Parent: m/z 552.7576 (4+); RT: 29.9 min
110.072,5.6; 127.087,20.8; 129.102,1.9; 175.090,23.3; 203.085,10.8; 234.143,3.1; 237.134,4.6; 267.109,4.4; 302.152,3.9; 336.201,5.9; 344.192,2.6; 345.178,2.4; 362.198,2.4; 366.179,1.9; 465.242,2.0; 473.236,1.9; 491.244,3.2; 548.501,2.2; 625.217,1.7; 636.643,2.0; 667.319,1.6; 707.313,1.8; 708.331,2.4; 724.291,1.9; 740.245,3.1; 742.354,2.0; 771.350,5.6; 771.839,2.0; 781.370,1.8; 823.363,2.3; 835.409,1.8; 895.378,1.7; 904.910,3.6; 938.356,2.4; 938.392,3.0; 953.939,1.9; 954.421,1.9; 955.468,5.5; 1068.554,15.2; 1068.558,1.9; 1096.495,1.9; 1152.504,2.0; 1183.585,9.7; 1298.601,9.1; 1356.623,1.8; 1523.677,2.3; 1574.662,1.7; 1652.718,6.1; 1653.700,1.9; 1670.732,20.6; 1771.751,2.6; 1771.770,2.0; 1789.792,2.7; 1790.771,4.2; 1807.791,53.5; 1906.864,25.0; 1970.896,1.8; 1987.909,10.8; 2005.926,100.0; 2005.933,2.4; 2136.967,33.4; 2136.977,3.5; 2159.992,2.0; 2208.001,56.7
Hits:
  AMVVHENEDDLGRGGHEQSK: almost certain
Formula: C89H142N30O34S
Calculated mass: 2207.0025 Da
Matched intensity: 62%
Bonds covered: 16 of 19
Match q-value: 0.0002
Identified fragments: 110.072 [Imm-H] | 129.102 [y1-H2O] | 175.090 [a2] | 203.085 [b2] | 234.143 [y2] | 237.134 [int VH] | 267.109 [int HE] | 302.152 [b3] | 336.201 [int VVH] | 344.192 [y3-H2O] | 345.178 [y3-NH3] | 362.198 [y3] | 366.179 [int VHE] | 465.242 [int VVHE] | 473.236 [y4-H2O] | 491.244 [y4] | 548.501 [precursor-NH3^4] | 667.319 [b6] | 742.354 [y7] | 771.350 [y14^2] | 781.370 [b7] | 895.378 [y16-H2O^2] | 953.939 [y17^2] | 955.468 [y9] | 1068.554 [y10] | 1183.585 [y11] | 1298.601 [y12] | 1523.677 [b14] | 1652.718 [y15-H2O] | 1653.700 [y15-NH3] | 1670.732 [y15] | 1789.792 [y16-H2O] | 1790.771 [y16-NH3] | 1807.791 [y16] | 1906.864 [y17] | 1987.909 [y18-H2O] | 2005.933 [y18] | 2136.977 [y19] | 2208.001 [precursor]

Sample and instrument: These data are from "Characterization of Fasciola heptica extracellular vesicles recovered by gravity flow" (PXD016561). Species sampled: Fasciola hepatica. Sample details: material: extracellular vesicles from excretory-secretory products; time: adult stage, 5 h culture; extract: gravity flow dialysis isolation. Digestion: trypsin.